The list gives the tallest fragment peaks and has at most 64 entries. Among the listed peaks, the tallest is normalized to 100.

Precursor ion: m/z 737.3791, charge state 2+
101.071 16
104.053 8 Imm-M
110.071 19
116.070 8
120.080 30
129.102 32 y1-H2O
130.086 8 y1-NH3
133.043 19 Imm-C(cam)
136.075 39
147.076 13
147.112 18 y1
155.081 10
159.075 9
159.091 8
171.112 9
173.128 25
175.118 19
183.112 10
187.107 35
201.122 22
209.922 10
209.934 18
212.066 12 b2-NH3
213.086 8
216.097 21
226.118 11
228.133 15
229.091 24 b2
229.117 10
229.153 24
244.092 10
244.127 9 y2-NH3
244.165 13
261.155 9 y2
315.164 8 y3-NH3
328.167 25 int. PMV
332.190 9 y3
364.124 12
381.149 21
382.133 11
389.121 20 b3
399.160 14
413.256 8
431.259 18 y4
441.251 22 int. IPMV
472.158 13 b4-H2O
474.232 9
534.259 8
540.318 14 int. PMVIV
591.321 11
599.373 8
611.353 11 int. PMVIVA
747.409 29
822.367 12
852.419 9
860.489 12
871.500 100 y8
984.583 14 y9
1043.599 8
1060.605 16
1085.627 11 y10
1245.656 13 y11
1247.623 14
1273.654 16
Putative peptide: NNC(cam)TIPMVIVANK (near certain, 99%)
Modifications: carbamidomethylation on C3
Formula: C62H108N18O19S2
Mass error: -2.9 ppm
Cleavages seen: 8 of 12
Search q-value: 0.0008
Observed mass: 1472.744 Da
Order taken from the database: P6-I9

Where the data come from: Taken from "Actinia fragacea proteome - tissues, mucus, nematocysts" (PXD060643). Material from Actinia fragacea was analysed. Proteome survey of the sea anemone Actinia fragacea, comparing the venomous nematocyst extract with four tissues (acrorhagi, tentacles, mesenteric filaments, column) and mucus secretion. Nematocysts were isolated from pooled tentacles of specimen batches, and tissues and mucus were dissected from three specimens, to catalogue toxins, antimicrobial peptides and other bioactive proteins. Sample details: extract: SDT buffer protein extract, trypsin digest. Protein digestion was performed with trypsin. The peptide ions were fragmented by HCD; the mass spectrometer was Q Exactive HF.